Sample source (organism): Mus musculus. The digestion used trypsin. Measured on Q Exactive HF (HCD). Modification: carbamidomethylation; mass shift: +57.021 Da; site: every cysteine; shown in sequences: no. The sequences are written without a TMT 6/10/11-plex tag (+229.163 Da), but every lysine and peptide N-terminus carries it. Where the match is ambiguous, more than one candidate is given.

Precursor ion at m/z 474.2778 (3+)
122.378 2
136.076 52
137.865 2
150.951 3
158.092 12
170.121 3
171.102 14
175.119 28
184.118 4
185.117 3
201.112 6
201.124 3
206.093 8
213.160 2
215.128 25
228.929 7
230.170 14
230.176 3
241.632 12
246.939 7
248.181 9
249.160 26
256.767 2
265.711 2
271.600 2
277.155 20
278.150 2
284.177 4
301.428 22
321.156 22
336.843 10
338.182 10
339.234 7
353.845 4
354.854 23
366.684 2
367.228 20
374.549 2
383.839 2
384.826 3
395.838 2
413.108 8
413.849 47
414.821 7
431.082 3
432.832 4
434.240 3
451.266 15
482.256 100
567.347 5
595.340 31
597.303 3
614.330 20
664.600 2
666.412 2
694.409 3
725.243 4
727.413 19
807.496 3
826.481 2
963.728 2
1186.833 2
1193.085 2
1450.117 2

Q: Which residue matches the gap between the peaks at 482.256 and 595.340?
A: Measured gap 113.084 versus residue mass 113.084: a match to leucine or isoleucine (L/I).

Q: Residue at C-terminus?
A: Arginine (R).

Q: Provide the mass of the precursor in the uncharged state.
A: Multiplying (m/z − 1.00728) by 3 gives a neutral mass of 1419.812 Da.

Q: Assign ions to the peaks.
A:
175.119	y(1) +R
338.182	y(2) +Y
451.266	y(3) +L
614.330	y(4) +Y
727.413	y(5) +L
826.481	y(6) +V
367.228	b(1) +H
184.118	b(1)^2+
482.256	b(2) +D
241.632	b(2)^2+
595.340	b(3) +L
694.409	b(4) +V
807.496	b(5) +L
158.092	y(1)-17
321.156	y(2)-17
434.240	y(3)-17
597.303	y(4)-17
339.234	a(1)
567.347	a(3)
666.412	a(4)
213.160	internal-LV
249.160	internal-LY-28
277.155	internal-LY
136.076	immonium Y
230.170	intact tag

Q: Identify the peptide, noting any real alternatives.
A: {"HDLVLYLYR": "near certain"}